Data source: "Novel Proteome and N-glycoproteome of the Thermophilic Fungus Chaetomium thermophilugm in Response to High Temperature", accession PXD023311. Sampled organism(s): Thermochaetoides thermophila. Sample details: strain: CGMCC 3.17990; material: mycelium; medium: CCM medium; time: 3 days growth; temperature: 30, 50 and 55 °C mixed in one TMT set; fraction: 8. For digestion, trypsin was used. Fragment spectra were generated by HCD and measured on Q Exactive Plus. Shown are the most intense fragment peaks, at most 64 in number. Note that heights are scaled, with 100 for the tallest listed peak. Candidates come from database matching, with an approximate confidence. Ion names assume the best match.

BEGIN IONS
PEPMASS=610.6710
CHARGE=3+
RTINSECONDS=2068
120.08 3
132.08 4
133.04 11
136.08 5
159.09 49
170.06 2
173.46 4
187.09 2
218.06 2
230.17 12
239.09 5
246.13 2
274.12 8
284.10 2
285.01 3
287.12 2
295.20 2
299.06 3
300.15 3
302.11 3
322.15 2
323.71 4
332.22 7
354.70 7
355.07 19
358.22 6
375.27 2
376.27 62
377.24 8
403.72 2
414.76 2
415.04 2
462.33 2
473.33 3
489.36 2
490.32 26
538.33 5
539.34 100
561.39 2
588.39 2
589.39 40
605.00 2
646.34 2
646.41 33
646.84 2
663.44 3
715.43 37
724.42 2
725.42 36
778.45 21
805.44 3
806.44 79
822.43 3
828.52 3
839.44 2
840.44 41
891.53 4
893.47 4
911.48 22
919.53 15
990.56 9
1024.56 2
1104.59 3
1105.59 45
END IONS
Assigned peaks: 376.27: y1 +K[+229.1629], 539.34: y2 +Y, 725.42: y3 +W, 840.44: y4 +D, 911.48: y5 +A, 1024.56: y6 +I, 377.24: b1 +[+229.1629]-F, 490.32: b2 +L, 589.39: b3 +V, 646.41: b4 +G, 806.44: b5 +C[+57.0215], 919.53: b6 +I, 990.56: b7 +A, 1105.59: b8 +D, 354.70: y3-NH3²⁺, 822.43: y4-H2O, 893.47: y5-H2O, 462.33: a2, 561.39: a3, 778.45: a5, 891.53: a6, 218.06: internal-GC[+57.0215], 274.12: internal-DW-CO, 300.15: internal-IAD, 302.11: internal-DW, 120.08: imm. F, 133.04: imm. C(cam), 136.08: imm. Y, 159.09: imm. W, 230.17: tag ion
Shortlist:
1. [+229.1629]-FLVGC[+57.0215]IADWYK[+229.1629] (99%)
Chemical formula: C82[13C]8H134N16[15N]2O20S | Error: -2.2 ppm | Matched intensity: 82% | Cleavages seen: 10 of 10 | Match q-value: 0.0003 | Source protein: S-adenosyl-L-methionine-dependent methyltransferase (CTHT_0011820, G0S0Z8) | Species: Chaetomium thermophilum | Residues the ladder does not order: none